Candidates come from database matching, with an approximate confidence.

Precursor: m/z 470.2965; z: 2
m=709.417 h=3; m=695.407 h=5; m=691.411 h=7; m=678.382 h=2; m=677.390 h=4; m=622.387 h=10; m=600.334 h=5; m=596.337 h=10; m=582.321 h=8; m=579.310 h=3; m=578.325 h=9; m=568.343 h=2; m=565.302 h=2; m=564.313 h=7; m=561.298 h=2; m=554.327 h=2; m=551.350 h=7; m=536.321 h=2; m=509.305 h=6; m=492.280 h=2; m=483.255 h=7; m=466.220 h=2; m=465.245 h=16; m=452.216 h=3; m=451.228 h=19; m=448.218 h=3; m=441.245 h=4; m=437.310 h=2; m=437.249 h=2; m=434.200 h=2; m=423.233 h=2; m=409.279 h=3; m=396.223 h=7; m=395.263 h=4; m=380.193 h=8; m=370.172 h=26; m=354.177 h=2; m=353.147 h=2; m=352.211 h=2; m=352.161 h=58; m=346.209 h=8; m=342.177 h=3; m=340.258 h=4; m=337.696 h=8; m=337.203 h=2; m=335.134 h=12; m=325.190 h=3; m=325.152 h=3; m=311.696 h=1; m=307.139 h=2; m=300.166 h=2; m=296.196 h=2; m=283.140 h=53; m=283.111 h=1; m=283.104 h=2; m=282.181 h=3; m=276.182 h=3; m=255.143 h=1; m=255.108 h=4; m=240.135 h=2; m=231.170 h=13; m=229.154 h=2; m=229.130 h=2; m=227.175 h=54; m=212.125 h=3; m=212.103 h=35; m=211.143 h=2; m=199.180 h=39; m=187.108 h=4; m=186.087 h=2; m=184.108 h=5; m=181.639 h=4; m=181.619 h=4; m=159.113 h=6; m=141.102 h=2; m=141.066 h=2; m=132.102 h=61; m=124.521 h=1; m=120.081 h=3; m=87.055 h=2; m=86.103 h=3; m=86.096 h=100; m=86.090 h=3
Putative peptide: ILIPNASVL
Reliability: 99%
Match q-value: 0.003
Observed mass: 938.578 Da
Termini: one end was not made by the enzyme
Stretches of unproven order: none
Fragment annotation: 132.102 [y1] | 231.170 [y2] | 600.334 [y6] | 227.175 [b2] | 340.258 [b3] | 437.310 [b4] | 551.350 [b5] | 622.387 [b6] | 709.417 [b7] | 582.321 [y6-H2O] | 695.407 [y7-H2O] | 691.411 [b7-H2O] | 199.180 [a2] | 159.113 [SV-CO internal] | 184.108 [PN-CO internal] | 186.087 [NA internal] | 187.108 [SV internal] | 211.143 [IP internal] | 212.103 [PN internal] | 283.140 [PNA internal] | 370.172 [PNAS internal] | 396.223 [IPNA internal] | 86.096 [immonium L/I] | 87.055 [immonium N]

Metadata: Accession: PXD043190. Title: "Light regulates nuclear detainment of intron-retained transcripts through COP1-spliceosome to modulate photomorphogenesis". Source species: Arabidopsis thaliana. Sample details: genotype: DCS2 overexpression (YFP tag); treatment: immunoprecipitation bait DCS2 (YFP tag). Proteins were digested with trypsin. Instrument: Orbitrap Fusion (fragmentation by HCD).